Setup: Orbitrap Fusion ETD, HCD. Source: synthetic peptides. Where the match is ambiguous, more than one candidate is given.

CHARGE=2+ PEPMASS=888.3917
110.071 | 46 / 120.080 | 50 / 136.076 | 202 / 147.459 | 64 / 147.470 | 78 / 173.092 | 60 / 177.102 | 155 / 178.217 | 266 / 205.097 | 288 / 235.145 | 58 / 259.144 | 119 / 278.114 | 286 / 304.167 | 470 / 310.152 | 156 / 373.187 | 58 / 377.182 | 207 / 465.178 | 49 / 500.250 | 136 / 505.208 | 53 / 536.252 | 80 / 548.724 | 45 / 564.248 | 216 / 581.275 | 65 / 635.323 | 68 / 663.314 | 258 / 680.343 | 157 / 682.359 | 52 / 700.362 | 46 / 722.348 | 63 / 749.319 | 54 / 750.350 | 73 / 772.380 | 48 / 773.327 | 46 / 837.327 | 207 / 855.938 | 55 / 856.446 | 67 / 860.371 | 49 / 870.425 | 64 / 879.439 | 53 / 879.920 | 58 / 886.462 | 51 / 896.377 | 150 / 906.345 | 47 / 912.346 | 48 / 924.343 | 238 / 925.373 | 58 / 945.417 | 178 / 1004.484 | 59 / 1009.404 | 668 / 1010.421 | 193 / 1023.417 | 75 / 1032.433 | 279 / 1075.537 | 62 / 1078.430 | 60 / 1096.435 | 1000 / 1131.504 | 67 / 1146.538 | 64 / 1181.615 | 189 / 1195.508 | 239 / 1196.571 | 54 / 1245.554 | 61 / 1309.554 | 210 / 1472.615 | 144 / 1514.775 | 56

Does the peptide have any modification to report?
Yes, it has oxidation on M10.

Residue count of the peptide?
15 residues.

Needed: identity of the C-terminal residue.
G = glycine.

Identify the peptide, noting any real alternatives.
GFVYNVSPYM[Oxidation]EYHPG (prob. 99%)

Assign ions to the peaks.
110.071 [immonium H]; 120.080 [immonium F]; 136.076 [immonium Y]; 173.092 [y2]; 177.102 [a2]; 205.097 [b2]; 278.114 [int. YN]; 304.167 [b3]; 310.152 [y3]; 377.182 [int. VYN]; 505.208 [y8²⁺]; 548.724 [y9²⁺]; 564.248 [b5-NH3]; 581.275 [b5]; 663.314 [b6-NH3]; 680.343 [b6]; 750.350 [b7-NH3]; 837.327 [int. PYM[Oxidation]EYH]; 912.346 [y7]; 945.417 [y8-CH4SO]; 1009.404 [y8]; 1010.421 [y8 iso1]; 1032.433 [y9-CH4SO]; 1078.430 [y9-H2O]; 1096.435 [y9]; 1131.504 [y10-CH4SO]; 1195.508 [y10]; 1245.554 [y11-CH4SO]; 1309.554 [y11]; 1472.615 [y12]

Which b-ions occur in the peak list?
b2, b3, b5 and b6.

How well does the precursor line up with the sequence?
A theoretical m/z of 888.3903 puts the error at +1.5 ppm.

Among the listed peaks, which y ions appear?
y2, y3, y7, y8, y9, y10, y11 and y12.